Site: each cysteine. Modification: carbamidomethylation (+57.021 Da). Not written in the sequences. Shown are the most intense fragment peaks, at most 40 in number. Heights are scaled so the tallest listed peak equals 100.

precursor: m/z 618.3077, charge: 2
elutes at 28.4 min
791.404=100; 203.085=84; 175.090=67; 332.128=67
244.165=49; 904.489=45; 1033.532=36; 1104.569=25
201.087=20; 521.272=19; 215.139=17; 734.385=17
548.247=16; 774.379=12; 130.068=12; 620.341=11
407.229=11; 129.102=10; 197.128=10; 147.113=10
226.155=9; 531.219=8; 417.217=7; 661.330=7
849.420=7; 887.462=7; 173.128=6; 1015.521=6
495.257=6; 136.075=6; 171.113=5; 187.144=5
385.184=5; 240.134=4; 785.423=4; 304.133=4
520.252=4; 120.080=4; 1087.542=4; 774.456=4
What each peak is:
147.113	y1
244.165	y2
407.229	y3
521.272	y4
620.341	y5
734.385	y6
791.404	y7
904.489	y8
1033.532	y9
1104.569	y10
203.085	b2
332.128	b3
129.102	y1-H2O
226.155	y2-H2O
774.379	y7-NH3
887.462	y8-NH3
1015.521	y9-H2O
1087.542	y10-NH3
175.090	a2
304.133	a3
171.113	int IG
201.087	int AE
385.184	int GNVN
136.075	Imm-Y
Assignment: MAEIGNVNYPK [confident]
Modified residues: none
Elemental formula: C54H86N14O17S
Monoisotopic mass: 1234.6016 Da
Mass error: -0.6 ppm
Backbone bonds with an ion: 10 of 10
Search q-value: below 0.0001
Neutral mass: 1234.601 Da

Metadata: Sample species: Flavobacterium johnsoniae UW101. The study characterises the O-glycoproteome of the gliding Bacteroidota bacterium Flavobacterium johnsoniae, identifying glycosylation sites and the major glycan structure. Cells were fractionated into membrane (cell envelope), soluble and culture fluid fractions. Each fraction was separated by SDS-PAGE into 12 bands and analysed. Experimental condition: strain: UW101; extract: SDS-PAGE gel bands, trypsin digest. Digestion protease: trypsin. MS used: Orbitrap Fusion Lumos.